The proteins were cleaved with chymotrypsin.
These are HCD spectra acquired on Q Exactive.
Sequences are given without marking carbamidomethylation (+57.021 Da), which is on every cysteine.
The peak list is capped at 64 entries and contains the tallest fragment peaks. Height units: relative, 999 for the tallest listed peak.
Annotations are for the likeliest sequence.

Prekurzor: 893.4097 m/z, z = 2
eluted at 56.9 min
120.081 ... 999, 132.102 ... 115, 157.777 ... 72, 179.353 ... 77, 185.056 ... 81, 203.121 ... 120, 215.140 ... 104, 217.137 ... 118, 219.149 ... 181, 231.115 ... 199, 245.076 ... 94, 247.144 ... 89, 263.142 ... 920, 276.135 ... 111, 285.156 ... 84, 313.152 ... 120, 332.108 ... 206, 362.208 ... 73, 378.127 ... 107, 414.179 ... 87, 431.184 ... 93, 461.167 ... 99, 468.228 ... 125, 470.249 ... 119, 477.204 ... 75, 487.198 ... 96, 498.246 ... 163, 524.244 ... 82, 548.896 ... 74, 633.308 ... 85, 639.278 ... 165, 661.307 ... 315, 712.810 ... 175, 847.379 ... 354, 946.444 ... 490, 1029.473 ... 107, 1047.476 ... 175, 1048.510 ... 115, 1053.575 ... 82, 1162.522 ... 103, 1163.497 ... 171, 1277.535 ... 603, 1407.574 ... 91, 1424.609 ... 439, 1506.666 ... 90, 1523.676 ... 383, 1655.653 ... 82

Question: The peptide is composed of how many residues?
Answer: The peptide is 16 residues long.

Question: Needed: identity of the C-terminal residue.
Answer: Leucine or isoleucine [L/I].

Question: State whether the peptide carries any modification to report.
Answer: Yes, specifically deamidation on N11.

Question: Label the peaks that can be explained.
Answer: y1+ = 132.10; y2+ = 263.14; y3+ = 362.21; b5+ = 498.25; b6+ = 661.31; b8+ = 847.38; b9+ = 946.44; b10+ = 1047.48; b10++ = 524.24; b11+ = 1162.52; b12+ = 1277.54; b12++ = 639.28; b13+ = 1424.61; b13++ = 712.81; b14+ = 1523.68; b10-H2O+ = 1029.47; b13-NH3+ = 1407.57; b14-NH3+ = 1506.67; a5+ = 470.25; int. VM-CO = 203.12; int. FV-CO = 219.15; int. VM = 231.12; int. FV = 247.14; int. TN[Deamidated]D = 332.11; int. N[Deamidated]DF = 378.13; imm F = 120.08

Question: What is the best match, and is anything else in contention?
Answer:
1. GGFVHYGEVTN[Deamidated]DFVML (prob. 0.98)

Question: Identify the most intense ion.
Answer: m/z 120.081: imm F, the immonium ion of phenylalanine.

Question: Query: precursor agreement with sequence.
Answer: The calculated m/z equals 893.4113; accordingly, the error equals -1.7 ppm.